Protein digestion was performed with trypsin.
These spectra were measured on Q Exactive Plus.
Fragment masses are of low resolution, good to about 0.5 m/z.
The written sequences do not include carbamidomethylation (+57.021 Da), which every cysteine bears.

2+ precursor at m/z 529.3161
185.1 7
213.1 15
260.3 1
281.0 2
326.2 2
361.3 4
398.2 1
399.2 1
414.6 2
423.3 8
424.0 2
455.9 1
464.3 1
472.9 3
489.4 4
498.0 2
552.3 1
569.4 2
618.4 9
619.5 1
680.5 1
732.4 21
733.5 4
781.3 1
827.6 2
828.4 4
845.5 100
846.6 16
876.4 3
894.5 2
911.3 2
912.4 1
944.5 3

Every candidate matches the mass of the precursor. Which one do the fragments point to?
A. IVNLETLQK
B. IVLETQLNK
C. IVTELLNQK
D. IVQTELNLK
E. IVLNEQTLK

Answer: E
Matching b and y ions: 9 for A, 8 for B, 6 for C, 7 for D and 13 for E.

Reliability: almost certain, 99%
Labelled peaks:
185.1	a2
213.1	b2
326.2	b3
361.3	y3
472.9	y8++
489.4	y4
569.4	b5
618.4	y5
619.5	y5 isotope
732.4	y6
733.5	y6 isotope
827.6	y7-H2O
828.4	y7-NH3
845.5	y7
846.6	y7 isotope
944.5	y8